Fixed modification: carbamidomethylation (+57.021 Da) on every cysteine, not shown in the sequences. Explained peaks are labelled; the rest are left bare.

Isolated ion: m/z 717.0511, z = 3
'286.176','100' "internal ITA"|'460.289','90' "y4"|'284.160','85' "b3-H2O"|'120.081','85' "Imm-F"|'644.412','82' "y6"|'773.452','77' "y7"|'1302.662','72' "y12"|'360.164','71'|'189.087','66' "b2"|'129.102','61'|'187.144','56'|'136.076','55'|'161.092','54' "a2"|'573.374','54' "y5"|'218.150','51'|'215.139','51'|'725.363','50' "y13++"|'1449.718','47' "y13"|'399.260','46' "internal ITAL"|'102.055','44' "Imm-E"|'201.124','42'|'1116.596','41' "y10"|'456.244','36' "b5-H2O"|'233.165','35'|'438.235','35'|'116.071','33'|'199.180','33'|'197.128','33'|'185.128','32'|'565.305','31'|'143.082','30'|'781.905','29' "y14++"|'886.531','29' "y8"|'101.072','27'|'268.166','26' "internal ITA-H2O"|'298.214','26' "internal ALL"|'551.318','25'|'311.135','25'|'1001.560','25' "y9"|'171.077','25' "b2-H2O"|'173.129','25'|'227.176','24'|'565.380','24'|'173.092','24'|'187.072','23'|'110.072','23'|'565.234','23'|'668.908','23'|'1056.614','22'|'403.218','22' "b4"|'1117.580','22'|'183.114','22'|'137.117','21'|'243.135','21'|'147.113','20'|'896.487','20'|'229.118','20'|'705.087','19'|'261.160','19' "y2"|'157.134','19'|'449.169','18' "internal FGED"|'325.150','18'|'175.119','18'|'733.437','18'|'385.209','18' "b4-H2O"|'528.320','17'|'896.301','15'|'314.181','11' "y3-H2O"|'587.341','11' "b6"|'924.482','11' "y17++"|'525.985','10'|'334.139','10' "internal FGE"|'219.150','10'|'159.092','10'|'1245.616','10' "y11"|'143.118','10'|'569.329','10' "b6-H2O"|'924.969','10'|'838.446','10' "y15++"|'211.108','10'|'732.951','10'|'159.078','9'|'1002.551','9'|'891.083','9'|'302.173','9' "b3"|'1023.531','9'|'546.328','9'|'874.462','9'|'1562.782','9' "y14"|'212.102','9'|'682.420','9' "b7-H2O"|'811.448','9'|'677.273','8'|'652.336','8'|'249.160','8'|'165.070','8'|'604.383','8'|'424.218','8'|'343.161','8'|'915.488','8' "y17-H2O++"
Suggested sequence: STITALLFGEDDLEALKAKN
Chance of being right: 0.99
Mods: none
Chemical formula: C95H157N23O33
Calculated mass: 2148.1314 Da
Mass error: +0.0 ppm
Explained intensity: 49%
Cleavages seen: 16 of 19
From protein: Small G protein signaling modulator 3 (SGSM3, Q96HU1)
Protein's organism: Homo sapiens
Measured neutral mass: 2148.131 Da

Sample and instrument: Material from Homo sapiens was analysed. Sample conditions: strain: Jurkat; extract: K-GG peptide immunoprecipitation; method: SILAC triple labelling (light/medium/heavy), basic reversed-phase fractionation; fraction: basic reversed-phase fraction 5. Dissociation method: HCD.